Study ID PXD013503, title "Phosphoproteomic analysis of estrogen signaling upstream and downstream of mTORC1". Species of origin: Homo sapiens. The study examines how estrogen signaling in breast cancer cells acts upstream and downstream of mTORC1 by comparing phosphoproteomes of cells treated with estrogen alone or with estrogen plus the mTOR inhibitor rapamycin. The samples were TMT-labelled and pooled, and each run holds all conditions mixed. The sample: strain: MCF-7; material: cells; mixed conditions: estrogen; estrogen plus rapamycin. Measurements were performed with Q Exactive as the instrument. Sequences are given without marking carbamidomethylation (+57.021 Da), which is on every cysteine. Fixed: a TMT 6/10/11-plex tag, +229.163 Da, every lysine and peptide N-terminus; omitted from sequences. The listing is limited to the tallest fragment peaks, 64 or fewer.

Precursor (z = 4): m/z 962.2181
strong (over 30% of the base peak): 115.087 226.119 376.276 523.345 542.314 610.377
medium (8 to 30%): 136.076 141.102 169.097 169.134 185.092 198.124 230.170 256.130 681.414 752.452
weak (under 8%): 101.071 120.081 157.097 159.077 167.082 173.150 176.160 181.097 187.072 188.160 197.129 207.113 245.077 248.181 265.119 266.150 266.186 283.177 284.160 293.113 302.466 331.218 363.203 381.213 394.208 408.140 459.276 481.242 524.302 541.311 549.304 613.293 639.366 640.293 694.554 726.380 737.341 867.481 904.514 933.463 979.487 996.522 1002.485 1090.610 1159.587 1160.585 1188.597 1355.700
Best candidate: none found
Observed mass: 3844.843 Da